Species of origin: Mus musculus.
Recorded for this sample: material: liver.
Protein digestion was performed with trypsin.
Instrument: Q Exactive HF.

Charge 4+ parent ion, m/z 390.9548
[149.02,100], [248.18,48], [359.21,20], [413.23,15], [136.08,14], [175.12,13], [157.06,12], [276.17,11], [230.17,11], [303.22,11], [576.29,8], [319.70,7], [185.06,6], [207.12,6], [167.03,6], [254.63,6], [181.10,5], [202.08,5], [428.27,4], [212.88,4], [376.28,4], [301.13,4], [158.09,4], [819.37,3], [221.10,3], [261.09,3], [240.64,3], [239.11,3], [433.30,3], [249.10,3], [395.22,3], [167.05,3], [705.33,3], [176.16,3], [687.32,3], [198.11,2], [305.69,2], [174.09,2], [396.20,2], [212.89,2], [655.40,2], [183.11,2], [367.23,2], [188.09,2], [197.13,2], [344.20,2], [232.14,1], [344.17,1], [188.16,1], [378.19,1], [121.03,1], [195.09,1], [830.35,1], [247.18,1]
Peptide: [+229.1629]-SNPTLNEYHTR
How sure: secure, 99%
Modifications: a TMT 6/10/11-plex tag on the N-terminus | Theoretical neutral mass: 1559.7895 Da | Matched intensity: 26% | Backbone bonds with an ion: 6 of 10 | Taxon: Mus musculus | Precursor neutral mass: 1559.790 Da | Residues whose order the peaks leave open: S1-L5
Interpreted peaks:
175.12  y1
276.17  y2
413.23  y3
207.12  y3(2+)
576.29  y4
705.33  y5
819.37  y6
158.09  y1-17
395.22  y3-18
396.20  y3-17
198.11  y3-18(2+)
687.32  y5-18
344.17  y5-18(2+)
136.08  imm(Y)
230.17  whole tag